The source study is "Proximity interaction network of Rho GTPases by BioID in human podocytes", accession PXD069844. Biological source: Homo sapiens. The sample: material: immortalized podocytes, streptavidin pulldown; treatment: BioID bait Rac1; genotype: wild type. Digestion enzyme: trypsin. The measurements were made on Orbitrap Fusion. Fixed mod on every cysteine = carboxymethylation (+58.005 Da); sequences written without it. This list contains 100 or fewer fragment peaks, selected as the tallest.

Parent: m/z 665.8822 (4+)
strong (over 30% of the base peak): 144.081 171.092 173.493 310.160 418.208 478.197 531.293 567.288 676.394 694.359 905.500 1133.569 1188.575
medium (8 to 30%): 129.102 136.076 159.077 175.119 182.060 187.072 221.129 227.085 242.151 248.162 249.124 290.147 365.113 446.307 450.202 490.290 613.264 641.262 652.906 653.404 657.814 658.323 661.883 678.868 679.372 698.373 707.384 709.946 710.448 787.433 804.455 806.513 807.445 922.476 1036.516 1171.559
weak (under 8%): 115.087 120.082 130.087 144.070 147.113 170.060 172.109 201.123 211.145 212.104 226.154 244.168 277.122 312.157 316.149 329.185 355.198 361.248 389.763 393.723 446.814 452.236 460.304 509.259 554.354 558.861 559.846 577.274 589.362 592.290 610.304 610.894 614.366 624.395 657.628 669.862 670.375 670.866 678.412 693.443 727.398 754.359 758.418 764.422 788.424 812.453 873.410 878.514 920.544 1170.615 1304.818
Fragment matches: 147.113 = y1, 248.162 = y2, 361.248 = y3, 490.290 = y4, 589.362 = y5, 676.394 = y6, 804.455 = y7, 905.500 = y8, 678.868 = y10^2, 707.384 = y11^2, 807.445 = y13^2, 812.453 = y20^3, 226.154 = b2, 355.198 = b3, 242.151 = b4^2, 693.443 = b6, 806.513 = b7, 460.304 = b8^2, 624.395 = b11^2, 1304.818 = b12, 652.906 = b12^2, 878.514 = b14^2, 129.102 = y1-H2O, 130.087 = y1-NH3, 787.433 = y7-NH3, 393.723 = y7-H2O^2, 669.862 = y10-H2O^2, 698.373 = y11-H2O^2, 920.544 = b15-NH3^2, 653.404 = b12^2 iso1, 679.372 = y10^2 iso1
Ranking:
1) KPEKPLILQSLGPK(bio)TQSVEITK - 0.90
Molecular formula: C120H206N30O35S
Calculated monoisotopic mass: 2659.4983 Da
Precursor error: +0.5 ppm
Bond coverage: 17 of 21
Organism: Homo sapiens
Stretches of unproven order: K1-P2, P5-L6, S10-L11, P13-K14